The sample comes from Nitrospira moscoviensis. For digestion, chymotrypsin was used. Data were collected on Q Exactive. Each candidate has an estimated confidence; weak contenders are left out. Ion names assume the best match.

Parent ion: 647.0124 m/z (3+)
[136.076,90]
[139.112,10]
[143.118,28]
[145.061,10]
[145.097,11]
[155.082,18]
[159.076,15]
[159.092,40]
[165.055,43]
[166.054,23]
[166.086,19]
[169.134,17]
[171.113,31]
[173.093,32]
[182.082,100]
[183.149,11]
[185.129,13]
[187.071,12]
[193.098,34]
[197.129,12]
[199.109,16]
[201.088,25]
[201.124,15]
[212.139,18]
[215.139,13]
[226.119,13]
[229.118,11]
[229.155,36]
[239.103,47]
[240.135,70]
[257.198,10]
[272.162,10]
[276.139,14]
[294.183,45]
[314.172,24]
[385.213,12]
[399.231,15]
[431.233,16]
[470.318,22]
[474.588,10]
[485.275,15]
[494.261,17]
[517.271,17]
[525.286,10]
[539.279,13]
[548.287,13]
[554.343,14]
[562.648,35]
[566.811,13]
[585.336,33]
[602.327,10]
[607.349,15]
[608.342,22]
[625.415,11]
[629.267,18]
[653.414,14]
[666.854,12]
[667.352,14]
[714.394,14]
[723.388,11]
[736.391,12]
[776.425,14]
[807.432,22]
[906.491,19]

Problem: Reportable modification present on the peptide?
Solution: Yes - oxidation on M1.

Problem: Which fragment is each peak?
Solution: 166.09 -> y_1, 212.14 -> b_2-CH4SO, 276.14 -> b_2, 294.18 -> y_2, 431.23 -> b_7 2+, 494.26 -> y_4, 517.27 -> b_9 2+, 566.81 -> b_10 2+, 602.33 -> b_11 2+, 607.35 -> y_5, 666.85 -> b_12 2+, 667.35 -> b_12 2+ iso1, 714.39 -> b_13-H2O 2+, 723.39 -> b_13 2+, 736.39 -> y_6, 807.43 -> y_7, 906.49 -> y_8

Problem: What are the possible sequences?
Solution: M(ox)KKEEKATAVAELAEKF
Confidence: 99%
Other candidates: none

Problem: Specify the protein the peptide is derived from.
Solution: Multifunctional fusion protein (rplJL, A0A0K2G9H7), residues 1 to 17.

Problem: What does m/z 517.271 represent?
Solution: The signal at m/z 517.271 corresponds to b_9 2+, namely the first 9 residues (MKKEEKATA), charge 2+.

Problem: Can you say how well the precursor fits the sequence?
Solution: Theoretical m/z = 647.0117, thus error = +1.1 ppm.